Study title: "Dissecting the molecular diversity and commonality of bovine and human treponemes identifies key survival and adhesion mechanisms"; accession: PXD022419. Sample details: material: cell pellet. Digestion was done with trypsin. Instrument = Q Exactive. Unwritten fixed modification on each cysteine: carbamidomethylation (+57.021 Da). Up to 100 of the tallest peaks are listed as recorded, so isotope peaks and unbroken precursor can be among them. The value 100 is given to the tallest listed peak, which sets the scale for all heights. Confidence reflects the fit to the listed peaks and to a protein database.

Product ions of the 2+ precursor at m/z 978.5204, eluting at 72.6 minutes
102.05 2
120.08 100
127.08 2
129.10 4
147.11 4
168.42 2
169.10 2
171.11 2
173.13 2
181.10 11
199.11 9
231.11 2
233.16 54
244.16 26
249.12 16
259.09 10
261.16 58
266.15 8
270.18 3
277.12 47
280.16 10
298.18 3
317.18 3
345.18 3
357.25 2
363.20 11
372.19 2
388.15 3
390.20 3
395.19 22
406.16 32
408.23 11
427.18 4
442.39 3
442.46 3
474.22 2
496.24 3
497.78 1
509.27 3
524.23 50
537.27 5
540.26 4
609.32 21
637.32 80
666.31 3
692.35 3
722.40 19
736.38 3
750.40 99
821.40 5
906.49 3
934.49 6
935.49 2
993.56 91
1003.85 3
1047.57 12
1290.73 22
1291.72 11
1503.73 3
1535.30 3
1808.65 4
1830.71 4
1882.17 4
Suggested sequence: FLFEEPTVPPAEEIIPK, 0.99
PTMs: none | Elemental formula: C94H142N18O27 | Precursor error: -1.5 ppm | Protein match: Glutamate--tRNA ligase (gltX, A0AA87NMK8) | Order taken from the database: F1-L2, P6-V8, P9-I14
Assigned peaks: 102.05 [imm(E)]; 120.08 [imm(F)]; 129.10 [y1-H2O]; 147.11 [y1]; 169.10 [PA internal]; 171.11 [PT-CO internal]; 181.10 [PT-H2O internal]; 199.11 [PT internal]; 233.16 [a2]; 244.16 [y2]; 249.12 [FE-CO internal]; 259.09 [EE internal]; 261.16 [b2]; 266.15 [PPA internal]; 277.12 [FE internal]; 280.16 [PTV-H2O internal]; 298.18 [PTV internal]; 357.25 [y3]; 372.19 [LFE-H2O internal]; 388.15 [FEE-H2O internal]; 390.20 [LFE internal]; 395.19 [PPAE internal]; 406.16 [FEE internal]; 408.23 [b3]; 427.18 [PAEE internal]; 509.27 [a4]; 524.23 [PPAEE internal]; 537.27 [b4]; 637.32 [PPAEEI internal]; 666.31 [b5]; 993.56 [y9]; 1290.73 [y12]